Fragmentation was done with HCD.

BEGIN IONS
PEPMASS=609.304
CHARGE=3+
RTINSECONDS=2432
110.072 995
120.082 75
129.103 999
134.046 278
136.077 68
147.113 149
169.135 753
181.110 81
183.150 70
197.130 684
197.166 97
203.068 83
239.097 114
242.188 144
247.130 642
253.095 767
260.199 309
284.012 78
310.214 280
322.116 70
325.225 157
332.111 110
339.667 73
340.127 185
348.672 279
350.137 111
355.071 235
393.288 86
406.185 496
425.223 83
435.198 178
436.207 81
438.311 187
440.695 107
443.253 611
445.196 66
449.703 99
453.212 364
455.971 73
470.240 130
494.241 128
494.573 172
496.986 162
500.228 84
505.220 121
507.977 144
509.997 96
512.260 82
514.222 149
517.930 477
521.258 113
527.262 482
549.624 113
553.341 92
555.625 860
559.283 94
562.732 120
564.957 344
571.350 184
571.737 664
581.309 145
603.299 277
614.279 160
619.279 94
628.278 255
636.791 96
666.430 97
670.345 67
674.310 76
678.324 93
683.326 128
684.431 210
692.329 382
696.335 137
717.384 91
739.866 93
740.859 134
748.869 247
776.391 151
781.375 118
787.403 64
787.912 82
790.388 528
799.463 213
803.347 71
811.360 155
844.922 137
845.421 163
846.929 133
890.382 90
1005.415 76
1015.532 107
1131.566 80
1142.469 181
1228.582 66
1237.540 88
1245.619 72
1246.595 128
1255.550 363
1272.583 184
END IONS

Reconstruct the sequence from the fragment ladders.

At charge 3+, a precursor m/z of 609.304 gives a neutral mass of 1824.890 Da.

y ladder (C-terminus first), start = water + proton (19.018):
y1 134.046: +115.028 = D
y2 247.130: +113.084 = L/I
y4 443.253: +196.123 = possibly P + V
y5 571.350: +128.097 = K
y6 684.431: +113.081 = L/I
y7 799.463: +115.032 = D
y9 1015.532: +216.069 = possibly D + T, or E + S
Whole peptide (MH+) minus the last y ion: 810.37 = a gap of unknown composition

With a proton (1.007) as the starting point, the b ladder from the N-terminus reads:
b2 253.095: +252.088 = possibly D + H
b3 340.127: +87.032 = S
b4 453.212: +113.085 = L/I
b5 581.309: +128.097 = K
b6 696.335: +115.026 = D
b7 811.360: +115.025 = D
b 1142.469: +331.109 = a gap of unknown composition
b 1255.550: +113.081 = L/I

From these steps alone: <252.088>SLKDD<216.069>DLK<196.123>LD. Read L as L or I.

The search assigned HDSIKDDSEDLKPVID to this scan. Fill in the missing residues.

- HD: calculated 252.086, observed 252.088
- SE: calculated 216.075, observed 216.069
- PV: calculated 196.121, observed 196.123
Its calculated mass is 1824.874 Da, and the precursor gives 1824.890.

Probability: 0.99
Peak identities:
134.046,y(1)
247.130,y(2)
443.253,y(4)
571.350,y(5)
684.431,y(6)
799.463,y(7)
1015.532,y(9)
787.403,y(14)++
844.922,y(15)++
253.095,b(2)
340.127,b(3)
453.212,b(4)
581.309,b(5)
696.335,b(6)
348.672,b(6)++
811.360,b(7)
406.185,b(7)++
449.703,b(8)++
514.222,b(9)++
1142.469,b(10)
571.737,b(10)++
1255.550,b(11)
628.278,b(11)++
692.329,b(12)++
740.859,b(13)++
790.388,b(14)++
846.929,b(15)++
553.341,y(5)-H2O
666.430,y(6)-H2O
322.116,b(3)-H2O
435.198,b(4)-H2O
678.324,b(6)-H2O
339.667,b(6)-H2O++
440.695,b(8)-H2O++
505.220,b(9)-H2O++
562.732,b(10)-H2O++
1237.540,b(11)-H2O
619.279,b(11)-H2O++
683.326,b(12)-H2O++
781.375,b(14)-H2O++
603.299,p-H2O+++
169.135,internal-PV-CO
197.130,internal-PV
203.068,internal-DS
242.188,internal-IK
310.214,internal-PVI
325.225,internal-KPV
332.111,internal-DSE
438.311,internal-LKPV
445.196,internal-SEDL
110.072,Imm-H
845.421,y(15)++ isotope